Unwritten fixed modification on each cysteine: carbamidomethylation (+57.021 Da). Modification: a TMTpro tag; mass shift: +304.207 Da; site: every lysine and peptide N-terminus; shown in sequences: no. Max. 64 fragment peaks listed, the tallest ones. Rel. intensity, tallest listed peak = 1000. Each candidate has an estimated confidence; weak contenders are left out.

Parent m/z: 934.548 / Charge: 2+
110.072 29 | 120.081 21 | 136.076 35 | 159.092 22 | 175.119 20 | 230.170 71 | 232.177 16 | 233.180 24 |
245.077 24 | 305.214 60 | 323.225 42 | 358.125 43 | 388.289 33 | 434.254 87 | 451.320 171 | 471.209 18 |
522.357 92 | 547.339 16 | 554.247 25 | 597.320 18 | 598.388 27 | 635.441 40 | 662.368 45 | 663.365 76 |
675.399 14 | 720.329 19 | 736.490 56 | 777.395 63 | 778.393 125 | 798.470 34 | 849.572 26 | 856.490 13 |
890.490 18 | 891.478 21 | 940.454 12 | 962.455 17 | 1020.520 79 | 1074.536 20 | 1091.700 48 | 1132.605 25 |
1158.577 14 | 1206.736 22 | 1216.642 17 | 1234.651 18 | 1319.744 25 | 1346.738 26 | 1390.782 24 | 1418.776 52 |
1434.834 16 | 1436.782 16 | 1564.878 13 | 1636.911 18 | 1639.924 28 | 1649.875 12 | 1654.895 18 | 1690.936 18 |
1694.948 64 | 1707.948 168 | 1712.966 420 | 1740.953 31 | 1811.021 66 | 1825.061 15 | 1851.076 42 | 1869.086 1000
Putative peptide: none found

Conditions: The sample comes from Python bivittatus. The sample: material: heart ventricle tissue; mixed: pooled feeding timepoints (TMT multiplex). Proteins were subjected to digestion with trypsin. Which instrument? Q Exactive HF-X. Processing: isotope clusters collapsed and converted to charge 1; other peaks left as measured.